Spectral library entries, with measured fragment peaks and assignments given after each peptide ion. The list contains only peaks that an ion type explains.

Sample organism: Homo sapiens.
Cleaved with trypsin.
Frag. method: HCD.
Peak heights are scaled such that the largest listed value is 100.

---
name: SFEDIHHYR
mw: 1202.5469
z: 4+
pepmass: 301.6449
peaks:
  102.055: 4  # imm. E
  110.072: 40  # imm. H
  112.087: 2  # imm. R-NH3
  120.081: 100  # imm. F
  136.076: 8  # imm. Y
  158.093: 2  # y1-NH3
  175.119: 10  # y1
  207.113: 34  # a2
  227.067: 3  # int ED-H2O
  235.106: 4  # b2
  238.124: 12  # y3++
  242.466: 8  # y5+++
  245.077: 4  # int ED
  249.125: 7  # int FE-CO
  251.150: 4  # int IH
  275.125: 2  # int HH
  277.118: 2  # int FE
  280.810: 2  # y6+++
  306.654: 53  # y4++
  338.182: 17  # y2
  363.196: 12  # y5++
  366.177: 3  # int DIH
  372.845: 2  # y8+++
  392.147: 2  # int FED
  420.710: 14  # y6++
  458.218: 2  # y3-NH3
  475.241: 28  # y3
  476.230: 18  # y7-H2O++
  485.230: 15  # y7++
  612.301: 10  # y4
How sure: firm, 99%